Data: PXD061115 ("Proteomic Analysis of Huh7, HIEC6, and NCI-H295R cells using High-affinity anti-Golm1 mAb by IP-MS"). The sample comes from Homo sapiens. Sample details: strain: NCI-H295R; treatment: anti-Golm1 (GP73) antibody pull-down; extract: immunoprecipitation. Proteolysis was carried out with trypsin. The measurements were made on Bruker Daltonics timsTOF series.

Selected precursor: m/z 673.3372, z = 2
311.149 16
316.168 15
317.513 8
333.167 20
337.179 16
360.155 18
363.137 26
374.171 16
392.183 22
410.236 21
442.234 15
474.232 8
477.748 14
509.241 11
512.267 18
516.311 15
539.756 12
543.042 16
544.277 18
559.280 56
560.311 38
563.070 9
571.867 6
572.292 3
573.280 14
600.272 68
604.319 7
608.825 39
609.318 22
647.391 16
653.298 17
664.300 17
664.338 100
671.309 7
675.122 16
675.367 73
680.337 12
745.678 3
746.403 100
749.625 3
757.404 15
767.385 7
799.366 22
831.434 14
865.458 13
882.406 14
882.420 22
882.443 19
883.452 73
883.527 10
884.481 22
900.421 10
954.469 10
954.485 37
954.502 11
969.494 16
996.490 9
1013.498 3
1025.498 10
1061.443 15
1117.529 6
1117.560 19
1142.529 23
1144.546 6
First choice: EVYAHAGATLEGK
Assignment confidence: high, 99%
Modifications: none
Calculated mass: 1344.6674 Da
Precursor error: -5.6 ppm
Matched intensity: 53%
Protein: Kelch-like protein 22 (KLHL22, Q53GT1)
Precursor neutral mass: 1344.660 Da
Fragment matches: y8 746.40 | prec-H2O^2 664.34 | y7 675.37 | y9 883.45 | b5 600.27 | y11^2 559.28 | y12^2 608.83 | b11 1142.53 | b3 392.18 | b8 799.37 | y11 1117.56 | b6-H2O 653.30 | b3-H2O 374.17 | y9^2 442.23 | b9-H2O 882.41 | y10^2 477.75 | y9-H2O 865.46 | y10 954.50 | b9 900.42 | b6 671.31 | b10 1013.50